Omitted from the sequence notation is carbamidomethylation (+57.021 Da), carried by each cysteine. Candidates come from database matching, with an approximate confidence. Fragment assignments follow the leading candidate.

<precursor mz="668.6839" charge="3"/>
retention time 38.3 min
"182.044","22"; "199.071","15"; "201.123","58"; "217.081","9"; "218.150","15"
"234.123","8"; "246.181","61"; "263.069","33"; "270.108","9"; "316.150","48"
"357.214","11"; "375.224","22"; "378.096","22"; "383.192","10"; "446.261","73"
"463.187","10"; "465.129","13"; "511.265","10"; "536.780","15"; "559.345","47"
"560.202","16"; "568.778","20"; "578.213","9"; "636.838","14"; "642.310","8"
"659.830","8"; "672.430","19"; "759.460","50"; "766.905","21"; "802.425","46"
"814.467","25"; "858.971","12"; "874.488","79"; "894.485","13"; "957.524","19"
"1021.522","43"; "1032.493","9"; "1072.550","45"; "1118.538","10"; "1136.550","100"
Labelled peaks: 199.071 b2-H2O; 201.123 y2-NH3; 217.081 b2; 218.150 y2; 270.108 b3-H2O; 383.192 b4-H2O; 766.905 y14^2+; 802.425 y15^2+; 814.467 y8; 858.971 y16^2+; 894.485 y17^2+
Rank 1: ESALANGYRDLPVESALAK, 0.90
Elemental formula: C87H142N24O30
Theoretical neutral mass: 2003.0324 Da
Precursor mass error: -1.2 ppm
Share of listed intensity explained: 22%
Protein match: Uncharacterized protein (CTHT_0022800, G0S4H1)
Position in protein: 321-339
Taxon: Chaetomium thermophilum
Residues whose order the peaks leave open: E1-S2, N6-L11, P12-L17, A18-K19
Likely also present: SLDM[+15.9949]DSIIAEVK (2+, m/z 668.84): 246.181 y2; 316.150 b3; 375.224 y3; 446.261 y4; 463.187 b4; 559.345 y5; 578.213 b5; 672.430 y6; 759.460 y7; 874.488 y8; 1021.522 y9; 1136.550 y10

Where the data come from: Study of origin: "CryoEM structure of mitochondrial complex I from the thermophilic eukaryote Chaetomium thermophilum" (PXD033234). In terms of species, the sample is from Thermochaetoides thermophila. Mitochondrial complex I was purified from the thermophilic fungus Chaetomium thermophilum for a cryo-EM structure study. A single proteomic run checks the protein composition of the purified complex. The sample: material: purified mitochondrial complex I. enzyme=trypsin. Tandem mass spectra were obtained on Orbitrap Fusion Lumos by means of HCD fragmentation.